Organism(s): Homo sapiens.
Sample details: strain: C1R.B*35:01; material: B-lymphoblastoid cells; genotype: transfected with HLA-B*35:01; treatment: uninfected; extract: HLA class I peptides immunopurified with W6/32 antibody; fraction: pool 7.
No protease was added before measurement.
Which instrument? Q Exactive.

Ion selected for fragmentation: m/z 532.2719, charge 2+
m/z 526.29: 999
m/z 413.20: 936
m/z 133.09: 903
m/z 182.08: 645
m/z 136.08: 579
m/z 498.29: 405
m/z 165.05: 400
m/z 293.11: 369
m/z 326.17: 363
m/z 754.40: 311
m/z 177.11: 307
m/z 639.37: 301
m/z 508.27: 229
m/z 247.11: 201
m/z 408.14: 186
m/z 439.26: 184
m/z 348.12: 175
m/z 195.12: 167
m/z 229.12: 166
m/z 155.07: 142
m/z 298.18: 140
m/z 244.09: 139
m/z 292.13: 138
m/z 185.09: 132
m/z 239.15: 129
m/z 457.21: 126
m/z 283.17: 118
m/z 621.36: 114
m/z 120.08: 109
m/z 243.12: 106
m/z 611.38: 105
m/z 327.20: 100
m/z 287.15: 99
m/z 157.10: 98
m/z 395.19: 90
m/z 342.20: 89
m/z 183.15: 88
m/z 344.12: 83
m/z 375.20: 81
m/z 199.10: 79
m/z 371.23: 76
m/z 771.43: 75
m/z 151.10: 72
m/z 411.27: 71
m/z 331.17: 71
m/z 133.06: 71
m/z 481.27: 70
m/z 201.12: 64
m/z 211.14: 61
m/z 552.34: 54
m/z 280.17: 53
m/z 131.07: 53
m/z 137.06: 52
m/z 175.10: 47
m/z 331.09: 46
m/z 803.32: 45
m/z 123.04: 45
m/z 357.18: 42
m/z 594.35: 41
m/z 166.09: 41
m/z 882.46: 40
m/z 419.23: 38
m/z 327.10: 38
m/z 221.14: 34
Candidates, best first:
  SPIDILDQY (0.99)
Modified residues: none; Molecular formula: C48H74N10O17; Error: +5.5 ppm; Bonds covered: 7 of 8; Organism: Homo sapiens; Neutral mass: 1062.529 Da; Order taken from the database: S1-P2
Marked peaks: y1 182.08; b2 185.09; b3 298.18; b4 413.20; b5 526.29; b6 639.37; b7 754.40; b8 882.46; y2-H2O 292.13; y2-NH3 293.11; y3-NH3 408.14; b3-H2O 280.17; b4-H2O 395.19; b5-H2O 508.27; b6-H2O 621.36; a2 157.10; a5 498.29; a6 611.38; internal PI-CO 183.15; internal ID-CO 201.12; internal PI 211.14; internal ID 229.12; internal DQ 244.09; internal PID 326.17; internal IDI 342.20; internal LDQ 357.18; internal PIDI 439.26; internal PIDIL 552.34; immonium Y 136.08